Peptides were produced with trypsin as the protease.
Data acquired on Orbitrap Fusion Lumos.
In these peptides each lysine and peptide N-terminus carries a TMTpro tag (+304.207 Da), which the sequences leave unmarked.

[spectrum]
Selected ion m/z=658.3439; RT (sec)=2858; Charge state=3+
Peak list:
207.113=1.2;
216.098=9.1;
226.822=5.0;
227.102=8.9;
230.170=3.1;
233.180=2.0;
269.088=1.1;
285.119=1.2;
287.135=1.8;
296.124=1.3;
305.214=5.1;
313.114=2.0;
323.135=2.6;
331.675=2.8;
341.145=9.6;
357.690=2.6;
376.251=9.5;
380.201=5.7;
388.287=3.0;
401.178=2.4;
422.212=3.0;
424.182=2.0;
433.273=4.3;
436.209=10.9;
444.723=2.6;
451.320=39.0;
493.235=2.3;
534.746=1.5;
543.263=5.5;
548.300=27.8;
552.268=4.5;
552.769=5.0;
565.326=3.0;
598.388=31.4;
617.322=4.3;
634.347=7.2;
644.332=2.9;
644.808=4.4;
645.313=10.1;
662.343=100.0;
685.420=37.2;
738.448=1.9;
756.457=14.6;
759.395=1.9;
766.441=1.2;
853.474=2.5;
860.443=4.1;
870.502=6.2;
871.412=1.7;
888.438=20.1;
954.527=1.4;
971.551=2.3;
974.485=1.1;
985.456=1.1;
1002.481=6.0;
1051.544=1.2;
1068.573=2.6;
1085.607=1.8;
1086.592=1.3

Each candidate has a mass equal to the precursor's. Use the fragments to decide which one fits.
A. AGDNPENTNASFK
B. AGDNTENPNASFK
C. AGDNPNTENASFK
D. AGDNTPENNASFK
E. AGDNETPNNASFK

Answer: A

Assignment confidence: very high
Explained peaks: b4 (662.343) | y1 (451.320) | y3 (685.420) | y2 (598.388) | b3 (548.300) | b6 (888.438) | y4 (756.457) | b4-NH3 (645.313) | NPE internal (341.145) | b1 (376.251) | NT internal (216.098) | PE internal (227.102) | a4 (634.347) | y5 (870.502) | b7 (1002.481) | intact tag (305.214) | b2 (433.273) | a6 (860.443) | b4-H2O (644.332) | NPE-H2O internal (323.135) | y7-NH3 (1068.573) | y5-NH3 (853.474) | NTNA internal (401.178) | y6 (971.551) | b5 (759.395) | y4-H2O (738.448) | TNA internal (287.135) | b6-NH3 (871.412) | y6-NH3 (954.527) | b7-NH3 (985.456) | a7 (974.485)